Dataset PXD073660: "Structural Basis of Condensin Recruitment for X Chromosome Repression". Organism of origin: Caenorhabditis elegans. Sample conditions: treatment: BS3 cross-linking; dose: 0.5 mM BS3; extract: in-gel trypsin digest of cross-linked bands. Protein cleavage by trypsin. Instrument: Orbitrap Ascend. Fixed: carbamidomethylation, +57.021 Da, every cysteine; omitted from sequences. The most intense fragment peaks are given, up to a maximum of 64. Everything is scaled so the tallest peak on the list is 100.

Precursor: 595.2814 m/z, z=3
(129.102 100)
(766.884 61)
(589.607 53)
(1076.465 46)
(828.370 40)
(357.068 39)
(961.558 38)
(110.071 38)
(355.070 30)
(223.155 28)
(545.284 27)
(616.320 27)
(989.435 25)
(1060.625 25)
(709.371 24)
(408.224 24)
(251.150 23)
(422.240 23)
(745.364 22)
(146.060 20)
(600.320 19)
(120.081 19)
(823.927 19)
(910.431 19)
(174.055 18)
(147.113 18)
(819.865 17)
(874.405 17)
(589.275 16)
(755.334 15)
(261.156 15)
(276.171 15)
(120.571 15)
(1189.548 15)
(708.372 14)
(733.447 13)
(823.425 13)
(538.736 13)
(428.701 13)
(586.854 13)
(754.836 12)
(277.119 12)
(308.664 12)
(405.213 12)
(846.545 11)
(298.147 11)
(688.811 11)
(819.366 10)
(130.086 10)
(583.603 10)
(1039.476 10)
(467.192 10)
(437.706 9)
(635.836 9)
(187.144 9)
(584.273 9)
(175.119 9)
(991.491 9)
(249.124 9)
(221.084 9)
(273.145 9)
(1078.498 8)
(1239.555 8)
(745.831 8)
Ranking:
- KFEW[+3.9949]LSDEEAHFNK: 0.90
Mods: oxidation to kynurenine on W4
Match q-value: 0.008
Protein match: Mitotic chromosome and X-chromosome-associated protein mix-1 (mix-1, Q09591)
Measured neutral mass: 1782.822 Da
Annotation: Imm-H at 110.071, Imm-F at 120.081, y1-18 at 129.102, y1-17 at 130.086, y1 at 147.113, internal-FE-28 at 249.124, y2 at 261.156, y4^2 at 273.145, b2 at 276.171, internal-FE at 277.119, b4^2 at 298.147, y5^2 at 308.664, b3 at 405.213, y3 at 408.224, y7-18^2 at 428.701, y7^2 at 437.706, internal-FEW[+3.9949] at 467.192, y9^2 at 538.736, y4 at 545.284, parent-18^3 at 589.275, parent-17^3 at 589.607, y5 at 616.320, b11^2 at 688.811, b5 at 708.372, y6 at 745.364, y12-18^2 at 745.831, y12^2 at 754.836, y12^2 isotope at 755.334, b13^2 at 819.366, y13-17^2 at 819.865, y13^2 at 828.370, y7 at 874.405, b7 at 910.431, y8 at 989.435, b8 at 1039.476, y9 at 1076.465, y10 at 1189.548, b10 at 1239.555